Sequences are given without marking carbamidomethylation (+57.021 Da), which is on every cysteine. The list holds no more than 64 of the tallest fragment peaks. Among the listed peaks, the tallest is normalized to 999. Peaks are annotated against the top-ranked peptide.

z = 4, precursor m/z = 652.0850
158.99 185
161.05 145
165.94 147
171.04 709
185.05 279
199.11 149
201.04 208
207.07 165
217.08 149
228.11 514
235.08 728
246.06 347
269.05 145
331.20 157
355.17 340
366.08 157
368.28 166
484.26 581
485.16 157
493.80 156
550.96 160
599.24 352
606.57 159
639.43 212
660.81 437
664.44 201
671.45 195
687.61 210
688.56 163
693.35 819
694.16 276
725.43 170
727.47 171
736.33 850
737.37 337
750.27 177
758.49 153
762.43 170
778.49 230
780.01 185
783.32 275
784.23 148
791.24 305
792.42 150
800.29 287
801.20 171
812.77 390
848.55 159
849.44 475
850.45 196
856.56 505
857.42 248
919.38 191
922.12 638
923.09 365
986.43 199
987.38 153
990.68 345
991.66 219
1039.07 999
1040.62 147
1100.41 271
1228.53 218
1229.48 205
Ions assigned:
y17++: 1039.07
y6: 736.33
y17+++: 693.35
b2: 171.04
y15++: 922.12
y4: 484.26
y14++: 856.56
y7: 849.44
y16+++: 660.81
y21+++: 812.77
y5: 599.24
y16++: 990.68
y3: 355.17
y6 13C: 737.37
y13++: 800.29
y1: 185.05
y9: 1100.41
y10: 1228.53
y10 13C: 1229.48
y8: 986.43
y7 13C: 850.45
y11++: 671.45
y9++: 550.96
y4 13C: 485.16
y8++: 493.80
y8 13C: 987.38
Potential peptides:
1) AVSTGLPHMIQELQNHIHDEGLR[+10.0083]	0.99
Modifications: a heavy SILAC label on R23
Formula: C105[13C]6H179N31[15N]4O35S
Error: +0.1 ppm
Intensity explained: 56%
Bond coverage: 16 of 22
From protein: Cullin-2 (CUL2, Q13617)
Protein positions: 303-325
Organism: Homo sapiens
Observed mass: 2604.311 Da
Residues whose order the peaks leave open: A1-V2, S3-L6, Q11-E12, G21-L22

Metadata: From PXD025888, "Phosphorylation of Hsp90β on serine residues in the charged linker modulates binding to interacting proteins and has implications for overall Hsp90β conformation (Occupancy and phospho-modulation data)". The sample was prepared from Homo sapiens. Which instrument? Orbitrap Fusion. Fragment m/z values are accurate only to about 0.5.